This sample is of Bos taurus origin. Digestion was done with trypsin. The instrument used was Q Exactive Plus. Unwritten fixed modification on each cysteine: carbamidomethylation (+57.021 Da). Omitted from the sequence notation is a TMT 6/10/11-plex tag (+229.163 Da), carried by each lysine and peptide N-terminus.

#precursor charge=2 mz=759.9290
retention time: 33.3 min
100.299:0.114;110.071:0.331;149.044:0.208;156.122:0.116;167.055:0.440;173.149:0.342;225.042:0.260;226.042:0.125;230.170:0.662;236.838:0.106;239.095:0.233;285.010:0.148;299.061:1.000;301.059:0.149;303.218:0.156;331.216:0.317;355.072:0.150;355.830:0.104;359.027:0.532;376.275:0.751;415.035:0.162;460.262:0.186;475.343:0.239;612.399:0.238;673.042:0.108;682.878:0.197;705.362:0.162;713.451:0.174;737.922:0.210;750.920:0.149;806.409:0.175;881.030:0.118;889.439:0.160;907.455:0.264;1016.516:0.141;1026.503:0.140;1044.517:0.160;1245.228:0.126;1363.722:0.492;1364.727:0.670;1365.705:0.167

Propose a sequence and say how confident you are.
1. TEGSTTTHVK - almost certain

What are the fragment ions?
376.275 = y(1)+; 475.343 = y(2)+; 612.399 = y(3)+; 713.451 = y(4)+; 331.216 = b(1)+; 460.262 = b(2)+; 705.362 = b(5)+; 806.409 = b(6)+; 907.455 = b(7)+; 1044.517 = b(8)+; 889.439 = b(7)-H2O+; 1026.503 = b(8)-H2O+; 303.218 = a(1)+; 1016.516 = a(8)+; 750.920 = parent-H2O++; 110.071 = immonium H; 230.170 = tag ion

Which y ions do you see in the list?
y1, y2, y3 and y4.